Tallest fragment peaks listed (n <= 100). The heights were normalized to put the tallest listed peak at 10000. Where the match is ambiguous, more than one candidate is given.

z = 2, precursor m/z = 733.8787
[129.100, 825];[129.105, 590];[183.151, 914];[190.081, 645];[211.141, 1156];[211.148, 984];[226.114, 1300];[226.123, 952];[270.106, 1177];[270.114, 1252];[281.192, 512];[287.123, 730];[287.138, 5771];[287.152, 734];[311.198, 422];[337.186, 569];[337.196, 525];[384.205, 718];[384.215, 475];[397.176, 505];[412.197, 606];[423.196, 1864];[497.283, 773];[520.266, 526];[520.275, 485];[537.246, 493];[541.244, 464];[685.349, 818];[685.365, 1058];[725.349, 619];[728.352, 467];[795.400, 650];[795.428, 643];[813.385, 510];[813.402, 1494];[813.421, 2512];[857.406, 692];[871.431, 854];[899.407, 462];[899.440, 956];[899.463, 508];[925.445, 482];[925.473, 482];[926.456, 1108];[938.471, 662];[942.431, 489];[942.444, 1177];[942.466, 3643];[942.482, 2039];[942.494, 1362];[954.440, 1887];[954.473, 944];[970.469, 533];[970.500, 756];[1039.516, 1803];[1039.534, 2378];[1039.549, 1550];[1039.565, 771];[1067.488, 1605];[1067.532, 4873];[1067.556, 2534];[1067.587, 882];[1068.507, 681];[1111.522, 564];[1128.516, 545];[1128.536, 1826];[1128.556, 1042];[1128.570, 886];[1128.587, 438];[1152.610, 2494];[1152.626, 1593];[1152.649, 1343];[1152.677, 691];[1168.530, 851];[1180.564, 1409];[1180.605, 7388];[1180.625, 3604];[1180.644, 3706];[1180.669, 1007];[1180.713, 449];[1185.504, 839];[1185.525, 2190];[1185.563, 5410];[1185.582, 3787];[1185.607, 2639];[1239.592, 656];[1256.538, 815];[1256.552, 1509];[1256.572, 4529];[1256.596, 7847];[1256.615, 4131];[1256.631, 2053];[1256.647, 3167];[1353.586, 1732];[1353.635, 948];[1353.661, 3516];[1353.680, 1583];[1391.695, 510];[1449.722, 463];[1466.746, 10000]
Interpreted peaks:
y2 190.081
y3 287.138
y6 685.365
y7 813.421
y8 942.466
y9 1128.536
y10 1185.563
y11 1256.596
y12 1353.661
b2 211.141
b8 938.471
b9 1067.532
b10 1180.605
b12 1391.695
y3-NH3 270.106
y7-H2O 795.400
y8-NH3 925.445
y9-NH3 1111.522
y10-NH3 1168.530
y11-NH3 1239.592
a2 183.151
a9 1039.534
a10 1152.610
prec-NH3²⁺ 725.349
prec 1466.746
internal-PAG 226.114
internal-PAGW 412.197
internal-PAGWE 541.244
Putative peptide: LPAGWEQRELPNG
How sure: 0.99
Mods: none | Monoisotopic mass: 1465.7314 Da | Mass error: +7.8 ppm | Backbone bonds with an ion: 12 of 12 | From protein: NEDD4-like E3 ubiquitin-protein ligase WWP2 (WWP2, O00308) | Position in protein: 302-314 | Neutral mass: 1465.743 Da | Stretches of unproven order: none

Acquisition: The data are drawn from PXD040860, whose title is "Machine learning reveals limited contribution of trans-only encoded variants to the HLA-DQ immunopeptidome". organism=Homo sapiens. HLA-DQ-bound peptides were purified with an HLA-DQ-specific antibody from 16 HLA-homozygous B lymphoblastoid cell lines covering 14 frequent HLA-DQ molecules. The data were used to train and evaluate a peptide presentation predictor and to test whether trans-only HLA-DQ alpha/beta variants contribute to the HLA-DQ immunopeptidome. Each cell line's eluate was fractionated by reversed-phase HPLC, and each fraction was run separately. Which protease was used? None; the peptides were measured undigested. Mass spectrometer: TripleTOF 5600.